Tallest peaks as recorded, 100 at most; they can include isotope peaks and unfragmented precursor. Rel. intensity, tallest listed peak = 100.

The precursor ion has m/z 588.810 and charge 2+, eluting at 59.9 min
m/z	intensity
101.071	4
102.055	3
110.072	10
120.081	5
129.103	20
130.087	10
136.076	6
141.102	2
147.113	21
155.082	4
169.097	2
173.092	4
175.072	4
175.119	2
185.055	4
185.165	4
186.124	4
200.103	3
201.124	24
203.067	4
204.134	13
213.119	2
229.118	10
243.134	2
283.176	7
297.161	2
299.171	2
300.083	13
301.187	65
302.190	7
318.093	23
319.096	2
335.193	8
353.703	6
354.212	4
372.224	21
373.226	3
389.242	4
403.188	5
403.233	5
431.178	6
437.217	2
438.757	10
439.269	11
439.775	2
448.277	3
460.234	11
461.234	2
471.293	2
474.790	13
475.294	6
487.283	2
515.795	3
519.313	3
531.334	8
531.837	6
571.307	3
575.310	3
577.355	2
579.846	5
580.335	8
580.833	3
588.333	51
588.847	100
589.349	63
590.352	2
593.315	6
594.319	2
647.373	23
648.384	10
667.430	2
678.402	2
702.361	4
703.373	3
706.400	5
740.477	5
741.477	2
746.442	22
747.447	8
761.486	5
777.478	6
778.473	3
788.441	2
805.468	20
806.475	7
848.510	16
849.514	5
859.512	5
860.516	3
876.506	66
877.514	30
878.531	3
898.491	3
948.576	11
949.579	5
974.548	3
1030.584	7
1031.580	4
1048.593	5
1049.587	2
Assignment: DSDIVGAAISTK (0.99)
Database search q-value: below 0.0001 | Protein: XK-related protein 7 (Xkr7, Q5GH64) | Residues: 131-142 | Order not shown by the fragments: D1-S2, G6-A7, S10-T11
Fragment assignments:
m/z 129.103: y1-H2O
m/z 130.087: y1-NH3
m/z 147.113: y1
m/z 175.072: a2
m/z 185.055: b2-H2O
m/z 200.103: int. GAA
m/z 203.067: b2
m/z 299.171: int. VGAA
m/z 300.083: b3-H2O
m/z 318.093: b3
m/z 319.096: b3 13C
m/z 335.193: y3
m/z 431.178: b4
m/z 448.277: y4
m/z 519.313: y5
m/z 647.373: y7
m/z 746.442: y8
m/z 747.447: y8 13C
m/z 974.548: y10

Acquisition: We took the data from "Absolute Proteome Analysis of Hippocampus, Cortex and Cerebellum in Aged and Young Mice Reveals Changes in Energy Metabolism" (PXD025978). Organism of origin: Mus musculus. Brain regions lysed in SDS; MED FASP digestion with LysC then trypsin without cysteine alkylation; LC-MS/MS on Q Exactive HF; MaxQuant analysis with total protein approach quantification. Enzymatic digestion was performed using trypsin. The spectra come from Q Exactive HF, and fragmentation was by HCD.